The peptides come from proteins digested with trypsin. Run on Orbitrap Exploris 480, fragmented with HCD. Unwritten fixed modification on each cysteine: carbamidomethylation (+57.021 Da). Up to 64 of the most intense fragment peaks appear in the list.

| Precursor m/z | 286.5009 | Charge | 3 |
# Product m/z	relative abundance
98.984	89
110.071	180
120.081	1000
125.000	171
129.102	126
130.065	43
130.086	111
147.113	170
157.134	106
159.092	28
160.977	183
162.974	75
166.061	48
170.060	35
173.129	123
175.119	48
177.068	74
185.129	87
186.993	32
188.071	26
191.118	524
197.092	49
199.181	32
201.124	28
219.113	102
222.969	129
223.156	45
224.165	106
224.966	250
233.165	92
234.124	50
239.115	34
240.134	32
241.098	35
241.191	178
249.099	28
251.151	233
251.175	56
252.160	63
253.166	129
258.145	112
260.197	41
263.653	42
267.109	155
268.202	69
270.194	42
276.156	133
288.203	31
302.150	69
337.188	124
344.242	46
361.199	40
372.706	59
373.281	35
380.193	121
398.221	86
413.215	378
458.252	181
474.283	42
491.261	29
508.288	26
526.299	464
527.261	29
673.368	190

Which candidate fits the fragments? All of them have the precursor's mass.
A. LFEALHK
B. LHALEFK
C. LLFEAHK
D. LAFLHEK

D fits best.

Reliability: 0.99
Fragment annotation:
110.071  imm. H
120.081  imm. F
129.102  y1-H2O
130.086  y1-NH3
147.113  y1
157.134  a2
185.129  b2
191.118  internal AF-CO
219.113  internal AF
223.156  internal LH-CO
239.115  internal HE-CO
249.099  internal HE-H2O
251.151  internal LH
258.145  y2-H2O
263.653  y4²⁺
267.109  internal HE
276.156  y2
337.188  y5²⁺
372.706  y6²⁺
380.193  internal LHE
398.221  internal FLH
413.215  y3
508.288  y4-H2O
526.299  y4
527.261  internal FLHE
673.368  y5